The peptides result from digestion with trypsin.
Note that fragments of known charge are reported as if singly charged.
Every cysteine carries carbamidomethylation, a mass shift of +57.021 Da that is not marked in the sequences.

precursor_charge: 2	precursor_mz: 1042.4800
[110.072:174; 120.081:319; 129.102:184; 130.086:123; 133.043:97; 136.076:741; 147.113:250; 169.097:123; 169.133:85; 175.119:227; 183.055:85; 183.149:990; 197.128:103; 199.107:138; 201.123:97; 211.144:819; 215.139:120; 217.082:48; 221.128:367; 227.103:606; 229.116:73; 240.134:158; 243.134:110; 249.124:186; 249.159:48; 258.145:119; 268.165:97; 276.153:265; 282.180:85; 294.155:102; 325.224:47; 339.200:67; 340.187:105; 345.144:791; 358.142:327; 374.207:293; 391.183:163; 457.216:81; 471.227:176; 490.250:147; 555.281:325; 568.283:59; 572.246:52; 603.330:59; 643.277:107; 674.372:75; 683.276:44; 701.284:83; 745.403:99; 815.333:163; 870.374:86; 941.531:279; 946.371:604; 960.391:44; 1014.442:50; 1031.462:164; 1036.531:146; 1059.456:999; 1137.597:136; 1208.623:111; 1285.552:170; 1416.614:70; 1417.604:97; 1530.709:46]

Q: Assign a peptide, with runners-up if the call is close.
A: VGHYDENMLPEMLPIYY
Confidence: confident
Close rivals: none found

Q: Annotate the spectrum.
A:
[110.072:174 imm. H; 120.081:319 unknown; 129.102:184 a2; 130.086:123 unknown; 133.043:97 unknown; 136.076:741 imm. Y; 147.113:250 unknown; 169.097:123 unknown; 169.133:85 unknown; 175.119:227 unknown; 183.055:85 unknown; 183.149:990 unknown; 197.128:103 unknown; 199.107:138 unknown; 201.123:97 unknown; 211.144:819 unknown; 215.139:120 unknown; 217.082:48 unknown; 221.128:367 unknown; 227.103:606 unknown; 229.116:73 unknown; 240.134:158 unknown; 243.134:110 unknown; 249.124:186 unknown; 249.159:48 unknown; 258.145:119 unknown; 268.165:97 unknown; 276.153:265 unknown; 282.180:85 unknown; 294.155:102 b3; 325.224:47 unknown; 339.200:67 unknown; 340.187:105 int(LPE); 345.144:791 y2; 358.142:327 int(PEM); 374.207:293 int(PIY); 391.183:163 unknown; 457.216:81 b4; 471.227:176 int(MLPE); 490.250:147 unknown; 555.281:325 y4; 568.283:59 int(PEMLP); 572.246:52 b5; 603.330:59 unknown; 643.277:107 b11^2+; 674.372:75 unknown; 683.276:44 b6-18; 701.284:83 b6; 745.403:99 unknown; 815.333:163 b7; 870.374:86 unknown; 941.531:279 unknown; 946.371:604 b8; 960.391:44 unknown; 1014.442:50 unknown; 1031.462:164 a9; 1036.531:146 unknown; 1059.456:999 b9; 1137.597:136 unknown; 1208.623:111 unknown; 1285.552:170 b11; 1416.614:70 unknown; 1417.604:97 unknown; 1530.709:46 unknown]

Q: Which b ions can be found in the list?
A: b3, b4, b5, b6, b7, b8, b9 and b11.